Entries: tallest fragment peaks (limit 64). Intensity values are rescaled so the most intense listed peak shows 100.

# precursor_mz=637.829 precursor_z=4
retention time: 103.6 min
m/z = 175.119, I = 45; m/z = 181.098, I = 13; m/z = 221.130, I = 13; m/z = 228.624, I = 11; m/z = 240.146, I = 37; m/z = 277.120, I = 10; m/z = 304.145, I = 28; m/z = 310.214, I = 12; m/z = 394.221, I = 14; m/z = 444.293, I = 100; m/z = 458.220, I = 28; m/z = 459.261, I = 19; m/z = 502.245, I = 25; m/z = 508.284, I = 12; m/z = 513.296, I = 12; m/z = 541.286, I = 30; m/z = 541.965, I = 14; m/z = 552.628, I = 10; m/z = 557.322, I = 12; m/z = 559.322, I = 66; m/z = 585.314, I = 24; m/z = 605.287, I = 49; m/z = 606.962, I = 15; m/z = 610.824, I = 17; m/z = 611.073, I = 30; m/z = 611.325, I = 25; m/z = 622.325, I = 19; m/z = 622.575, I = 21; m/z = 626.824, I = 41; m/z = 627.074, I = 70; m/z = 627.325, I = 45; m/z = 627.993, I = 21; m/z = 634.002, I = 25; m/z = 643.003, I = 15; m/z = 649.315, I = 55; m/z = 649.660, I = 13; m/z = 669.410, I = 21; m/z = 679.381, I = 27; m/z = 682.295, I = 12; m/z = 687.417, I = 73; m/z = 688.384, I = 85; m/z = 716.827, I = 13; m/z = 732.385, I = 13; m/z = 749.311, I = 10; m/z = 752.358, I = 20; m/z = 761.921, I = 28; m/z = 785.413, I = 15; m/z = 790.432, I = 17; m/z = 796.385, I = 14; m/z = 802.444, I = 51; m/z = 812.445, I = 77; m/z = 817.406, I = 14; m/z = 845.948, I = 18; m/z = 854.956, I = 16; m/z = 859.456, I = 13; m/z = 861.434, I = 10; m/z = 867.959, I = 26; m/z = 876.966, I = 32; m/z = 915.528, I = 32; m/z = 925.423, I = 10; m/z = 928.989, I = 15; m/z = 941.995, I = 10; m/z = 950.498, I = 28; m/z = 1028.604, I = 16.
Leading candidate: unassigned

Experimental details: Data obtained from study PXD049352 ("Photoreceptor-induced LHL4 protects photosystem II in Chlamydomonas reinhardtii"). The analysed material came from Chlamydomonas reinhardtii. Mildly lysed cells crosslinked with DMTMM, thylakoids purified and separated by BN-PAGE; LHL4 bands excised, re-crosslinked, in-gel digested; 180 min LC gradient, Orbitrap Exploris 480, stepped HCD, charge 3-8. Peptides were generated by digestion with trypsin. For these measurements the instrument was Orbitrap Exploris 480.